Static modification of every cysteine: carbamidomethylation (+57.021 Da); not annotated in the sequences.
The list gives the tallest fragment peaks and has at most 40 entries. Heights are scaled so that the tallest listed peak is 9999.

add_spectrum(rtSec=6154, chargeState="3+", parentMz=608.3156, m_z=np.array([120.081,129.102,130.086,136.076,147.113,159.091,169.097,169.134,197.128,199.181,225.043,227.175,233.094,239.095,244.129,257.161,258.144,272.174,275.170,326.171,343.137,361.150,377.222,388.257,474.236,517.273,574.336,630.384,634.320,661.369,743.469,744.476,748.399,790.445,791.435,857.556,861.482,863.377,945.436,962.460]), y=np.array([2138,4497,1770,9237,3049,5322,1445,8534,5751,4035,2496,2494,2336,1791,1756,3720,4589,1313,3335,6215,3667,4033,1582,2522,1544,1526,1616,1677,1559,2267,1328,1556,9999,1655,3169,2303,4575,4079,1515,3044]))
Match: YNDKIDNVISSWIQK, probability 99%
Modified residues: none
Molecular formula: C82H127N21O26
Theoretical neutral mass: 1821.9261 Da
Intensity explained: 56%
Bond coverage: 8 of 14
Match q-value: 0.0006
Residues whose order the peaks leave open: Y1-I5, D6-V8
Fragment annotation:
m/z 129.102: y1-H2O
m/z 130.086: y1-NH3
m/z 136.076: imm Y
m/z 147.113: y1
m/z 159.091: imm W
m/z 244.129: int(DK)
m/z 257.161: y2-H2O
m/z 258.144: y2-NH3
m/z 275.170: y2
m/z 343.137: int(SSW-H2O)
m/z 361.150: int(SSW)
m/z 388.257: y3
m/z 474.236: int(ISSW)
m/z 574.336: y4
m/z 634.320: b5
m/z 661.369: y5
m/z 748.399: y6
m/z 861.482: y7
m/z 945.436: b8-NH3
m/z 962.460: b8

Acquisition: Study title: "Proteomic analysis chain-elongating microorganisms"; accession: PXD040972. Cell pellets lysed by bead beating in TEAB/NaDOC/B-PER, TCA precipitation, reduction, alkylation, trypsin digestion, HLB SPE; nanoLC C18 (EASY-nLC 1200) with Q Exactive Plus Orbitrap, DDA top 10, label-free quantification. Sample details: organism: Clostridium kluyveri-dominated enrichment culture; material: cell pellet; medium: mineral medium. Digest: trypsin. Which fragmentation method? HCD.